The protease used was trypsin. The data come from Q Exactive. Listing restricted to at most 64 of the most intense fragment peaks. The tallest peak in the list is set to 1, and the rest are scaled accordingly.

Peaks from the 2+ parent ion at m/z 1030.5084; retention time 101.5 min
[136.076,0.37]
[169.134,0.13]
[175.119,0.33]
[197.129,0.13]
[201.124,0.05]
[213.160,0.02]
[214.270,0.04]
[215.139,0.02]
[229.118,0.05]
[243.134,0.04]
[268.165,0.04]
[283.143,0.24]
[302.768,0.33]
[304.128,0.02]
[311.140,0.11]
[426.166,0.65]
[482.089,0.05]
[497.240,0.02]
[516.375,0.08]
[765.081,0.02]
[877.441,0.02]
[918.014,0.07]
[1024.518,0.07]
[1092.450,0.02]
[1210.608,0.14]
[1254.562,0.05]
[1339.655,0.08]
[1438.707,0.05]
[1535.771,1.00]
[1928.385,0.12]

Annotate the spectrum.
175.12 is y1+, 877.44 is y7+, 1024.52 is y8+, 1210.61 is y10+, 1339.66 is y11+, 1438.71 is y12+, 1535.77 is y13+, 311.14 is b2+, 426.17 is b3+, 283.14 is a2+, 169.13 is internal-VP-CO, 197.13 is internal-VP, 201.12 is internal-SL, 215.14 is internal-LE-CO, 229.12 is internal-VE, 243.13 is internal-LE, 136.08 is immonium Y

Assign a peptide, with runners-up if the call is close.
{"YFDVPVESVFSLEEFPR": "firm"}

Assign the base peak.
The ion y13+ gives the peak at m/z 1535.771; it corresponds to the last 13 residues (PVESVFSLEEFPR), charge 1+.

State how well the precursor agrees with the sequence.
Expected m/z 1030.5042; deviation +4.1 ppm.

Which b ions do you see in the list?
b2 and b3.

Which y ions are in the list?
y1, y7, y8, y10, y11, y12 and y13.